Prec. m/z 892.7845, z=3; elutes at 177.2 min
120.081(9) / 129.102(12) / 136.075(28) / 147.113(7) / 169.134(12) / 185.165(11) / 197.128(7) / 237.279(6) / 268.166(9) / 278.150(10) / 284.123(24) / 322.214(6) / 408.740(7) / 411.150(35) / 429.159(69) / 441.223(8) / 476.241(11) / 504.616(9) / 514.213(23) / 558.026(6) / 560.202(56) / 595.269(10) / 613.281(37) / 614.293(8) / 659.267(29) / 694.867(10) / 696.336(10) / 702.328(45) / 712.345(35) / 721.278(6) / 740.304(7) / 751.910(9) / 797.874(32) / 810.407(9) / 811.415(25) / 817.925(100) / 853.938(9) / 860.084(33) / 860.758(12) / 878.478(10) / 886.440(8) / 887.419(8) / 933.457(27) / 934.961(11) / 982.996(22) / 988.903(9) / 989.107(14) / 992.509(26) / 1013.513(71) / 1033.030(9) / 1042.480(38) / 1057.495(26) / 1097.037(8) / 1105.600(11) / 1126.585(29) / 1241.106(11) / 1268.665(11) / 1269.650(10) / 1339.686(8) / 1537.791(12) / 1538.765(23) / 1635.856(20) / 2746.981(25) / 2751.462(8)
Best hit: VPADTEVVC(+57.02)APPTAYIDFARQKLD
Confidence in the match: firm, 99%
PTMs: carbamidomethylation on C9; Theoretical neutral mass: 2675.3265 Da; Source protein: Triosephosphate isomerase (TPI1, P60174); Protein positions: 34-57; Species: Homo sapiens; Order not fixed by the main ion series: V1-P2, D4-T5, C9-A10, P12-T13, D17-D24
Labelled peaks:
y8	992.509
y9	1105.600
y10	1268.665
y11	1339.686
y13	1537.791
y14^2	817.925
y16^2	933.457
y17^2	982.996
y19^2	1097.037
b2	197.128
b3	268.166
b6	613.281
b7	712.345
b8	811.415
b10	1042.480
b6-H2O	595.269
a2	169.134
internal PAD	284.123
internal PADTE	514.213
imm(F)	120.081
imm(Y)	136.075

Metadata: Taxonomy: Homo sapiens. The sample: method: Q Exactive, LC-MS/MS. The fragmentation method was HCD.